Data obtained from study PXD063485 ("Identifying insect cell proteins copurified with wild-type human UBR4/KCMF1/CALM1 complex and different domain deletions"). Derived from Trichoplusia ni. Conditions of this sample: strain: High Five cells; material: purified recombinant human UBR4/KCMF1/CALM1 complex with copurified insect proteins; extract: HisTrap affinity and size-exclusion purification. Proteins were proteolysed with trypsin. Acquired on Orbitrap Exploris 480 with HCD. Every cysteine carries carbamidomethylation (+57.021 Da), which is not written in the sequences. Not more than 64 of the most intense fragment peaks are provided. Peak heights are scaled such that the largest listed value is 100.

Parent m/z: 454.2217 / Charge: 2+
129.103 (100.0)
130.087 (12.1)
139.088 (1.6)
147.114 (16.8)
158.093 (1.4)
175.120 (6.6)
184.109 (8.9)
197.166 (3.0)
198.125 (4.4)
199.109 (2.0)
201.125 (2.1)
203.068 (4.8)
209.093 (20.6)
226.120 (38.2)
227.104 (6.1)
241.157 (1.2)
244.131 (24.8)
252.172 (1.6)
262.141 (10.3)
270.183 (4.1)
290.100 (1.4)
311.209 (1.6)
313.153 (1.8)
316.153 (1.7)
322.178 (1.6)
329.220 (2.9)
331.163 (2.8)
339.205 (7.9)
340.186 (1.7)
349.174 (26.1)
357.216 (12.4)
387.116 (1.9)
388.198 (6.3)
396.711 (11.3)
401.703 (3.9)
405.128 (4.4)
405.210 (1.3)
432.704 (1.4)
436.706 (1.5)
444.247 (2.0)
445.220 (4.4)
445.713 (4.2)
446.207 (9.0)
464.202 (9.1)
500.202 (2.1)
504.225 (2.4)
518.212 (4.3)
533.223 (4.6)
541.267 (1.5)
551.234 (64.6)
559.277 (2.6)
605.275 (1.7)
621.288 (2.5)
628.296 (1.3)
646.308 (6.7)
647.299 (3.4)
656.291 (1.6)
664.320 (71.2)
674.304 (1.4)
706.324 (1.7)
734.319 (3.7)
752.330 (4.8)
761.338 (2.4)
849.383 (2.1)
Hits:
1) DKISDSDK (0.99)
PTMs: none; Elemental formula: C36H62N10O17; Precursor mass error: -0.7 ppm; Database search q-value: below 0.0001; Measured neutral mass: 906.429 Da
Assigned peaks: [(129.103, "y1-H2O"), (130.087, "y1-NH3"), (147.114, "y1"), (201.125, "int. IS"), (203.068, "int. SD"), (226.120, "b2-H2O"), (227.104, "b2-NH3"), (244.131, "b2"), (262.141, "y2"), (290.100, "int. SDS"), (316.153, "int. ISD"), (329.220, "a3"), (331.163, "y3-H2O"), (339.205, "b3-H2O"), (340.186, "b3-NH3"), (349.174, "y3"), (357.216, "b3"), (388.198, "y7-NH3^2+"), (396.711, "y7^2+"), (405.128, "int. SDSD"), (444.247, "b4"), (445.220, "precursor-H2O^2+"), (445.713, "precursor-NH3^2+"), (464.202, "y4"), (533.223, "y5-H2O"), (541.267, "b5-H2O"), (551.234, "y5"), (559.277, "b5"), (628.296, "b6-H2O"), (646.308, "b6"), (647.299, "y6-NH3"), (664.320, "y6"), (761.338, "b7")]